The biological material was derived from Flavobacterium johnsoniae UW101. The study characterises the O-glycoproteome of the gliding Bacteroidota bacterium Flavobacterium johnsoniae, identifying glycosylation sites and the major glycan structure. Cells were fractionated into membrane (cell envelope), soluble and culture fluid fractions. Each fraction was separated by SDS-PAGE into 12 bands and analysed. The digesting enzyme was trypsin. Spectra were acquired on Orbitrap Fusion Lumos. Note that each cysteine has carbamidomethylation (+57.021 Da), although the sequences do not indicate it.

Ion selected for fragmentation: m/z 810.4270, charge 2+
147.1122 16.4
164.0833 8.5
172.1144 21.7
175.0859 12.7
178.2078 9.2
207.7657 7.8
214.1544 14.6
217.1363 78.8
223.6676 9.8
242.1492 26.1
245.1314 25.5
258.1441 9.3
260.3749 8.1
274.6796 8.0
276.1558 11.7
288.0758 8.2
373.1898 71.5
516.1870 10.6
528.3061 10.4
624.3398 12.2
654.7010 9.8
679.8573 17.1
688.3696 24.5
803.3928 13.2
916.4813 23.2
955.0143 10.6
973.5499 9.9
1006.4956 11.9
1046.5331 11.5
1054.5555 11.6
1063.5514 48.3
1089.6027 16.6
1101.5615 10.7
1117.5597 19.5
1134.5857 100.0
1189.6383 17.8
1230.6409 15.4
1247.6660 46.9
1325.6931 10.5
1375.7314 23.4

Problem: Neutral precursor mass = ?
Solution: (m/z − 1.00728) × 2 = 1618.839 Da.

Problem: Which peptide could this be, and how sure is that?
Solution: MLQIAFIRENQEK (very high)

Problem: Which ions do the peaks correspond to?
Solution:
y9 1134.5857
a2 217.1363
b3 373.1898
y8 1063.5514
y10 1247.6660
int. LQ 242.1492
b2 245.1314
y11++ 688.3696
y11 1375.7314
y7 916.4813
y9-NH3 1117.5597
y11-NH3++ 679.8573
y1 147.1122
y10-NH3 1230.6409
int. LQ-CO 214.1544
y6 803.3928
y10++ 624.3398
y2 276.1558
y8-NH3 1046.5331
y2-H2O 258.1441

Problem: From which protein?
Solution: Serine--tRNA ligase (Fjoh_0847, A5FLP7), residues 1 to 13.

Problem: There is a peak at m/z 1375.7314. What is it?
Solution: The peak at m/z 1375.7314 is assigned to y11, which represents the last 11 residues (QIAFIRENQEK), charge 1+.